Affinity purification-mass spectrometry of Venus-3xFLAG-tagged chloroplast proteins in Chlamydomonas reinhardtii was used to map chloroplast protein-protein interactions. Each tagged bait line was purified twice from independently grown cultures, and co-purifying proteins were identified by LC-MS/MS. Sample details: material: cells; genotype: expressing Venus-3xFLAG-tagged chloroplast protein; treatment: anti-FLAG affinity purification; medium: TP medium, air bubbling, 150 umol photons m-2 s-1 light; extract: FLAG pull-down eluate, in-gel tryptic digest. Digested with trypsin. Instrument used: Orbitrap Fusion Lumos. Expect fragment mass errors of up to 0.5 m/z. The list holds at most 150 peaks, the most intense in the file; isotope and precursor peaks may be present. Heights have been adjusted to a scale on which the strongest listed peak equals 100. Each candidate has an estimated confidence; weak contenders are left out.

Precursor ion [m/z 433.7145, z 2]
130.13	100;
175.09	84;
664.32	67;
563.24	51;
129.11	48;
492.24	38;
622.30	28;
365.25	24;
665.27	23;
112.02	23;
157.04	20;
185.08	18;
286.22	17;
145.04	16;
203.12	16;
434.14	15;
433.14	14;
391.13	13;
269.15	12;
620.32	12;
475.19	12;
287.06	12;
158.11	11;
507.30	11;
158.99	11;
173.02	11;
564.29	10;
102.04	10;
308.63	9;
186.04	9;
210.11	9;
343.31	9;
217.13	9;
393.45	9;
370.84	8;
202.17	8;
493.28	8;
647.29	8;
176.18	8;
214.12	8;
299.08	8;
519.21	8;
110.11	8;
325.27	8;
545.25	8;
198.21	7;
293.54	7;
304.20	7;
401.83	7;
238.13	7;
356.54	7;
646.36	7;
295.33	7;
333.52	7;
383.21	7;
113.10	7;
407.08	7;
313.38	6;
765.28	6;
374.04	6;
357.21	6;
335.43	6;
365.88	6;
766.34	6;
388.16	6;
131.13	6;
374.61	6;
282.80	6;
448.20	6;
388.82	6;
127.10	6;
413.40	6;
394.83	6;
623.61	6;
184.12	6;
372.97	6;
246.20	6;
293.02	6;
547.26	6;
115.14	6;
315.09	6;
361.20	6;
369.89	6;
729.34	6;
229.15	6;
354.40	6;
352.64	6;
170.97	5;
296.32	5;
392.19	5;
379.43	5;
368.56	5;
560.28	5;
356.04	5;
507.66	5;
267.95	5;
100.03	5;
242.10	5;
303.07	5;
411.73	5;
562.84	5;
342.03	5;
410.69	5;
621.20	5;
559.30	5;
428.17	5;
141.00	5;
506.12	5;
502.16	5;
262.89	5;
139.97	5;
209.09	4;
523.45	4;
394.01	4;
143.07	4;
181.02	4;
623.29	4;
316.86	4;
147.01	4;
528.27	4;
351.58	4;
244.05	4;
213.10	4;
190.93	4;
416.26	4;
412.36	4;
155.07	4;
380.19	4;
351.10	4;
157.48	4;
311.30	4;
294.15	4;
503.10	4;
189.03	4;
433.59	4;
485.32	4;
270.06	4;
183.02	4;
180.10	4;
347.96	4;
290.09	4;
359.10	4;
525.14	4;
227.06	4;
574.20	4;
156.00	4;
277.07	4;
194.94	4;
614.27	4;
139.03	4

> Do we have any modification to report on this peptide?
No, none.

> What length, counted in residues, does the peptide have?
Number of residues: 8.

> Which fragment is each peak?
391.13 y(3); 492.24 y(4); 563.24 y(5); 664.32 y(6); 203.12 b(2); 157.04 y(1)-H2O; 475.19 y(4)-NH3; 647.29 y(6)-NH3; 185.08 b(2)-H2O; 175.09 y(1) or a(2); 286.22 y(2)-H2O or b(3)-H2O; 493.28 y(4) iso1; 564.29 y(5) iso1; 665.27 y(6) iso1

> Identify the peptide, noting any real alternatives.
1) TTTATSER [99%]

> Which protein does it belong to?
Pherophorin-C3 protein (CHLRE_06g278162v5, Q3HTK4), residues 305 to 312.

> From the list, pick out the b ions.
b2.

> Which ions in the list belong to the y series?
y3, y4, y5 and y6.

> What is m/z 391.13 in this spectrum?
The annotation at m/z 391.13 is y(3), which stands for the last 3 residues (SER), charge 1+.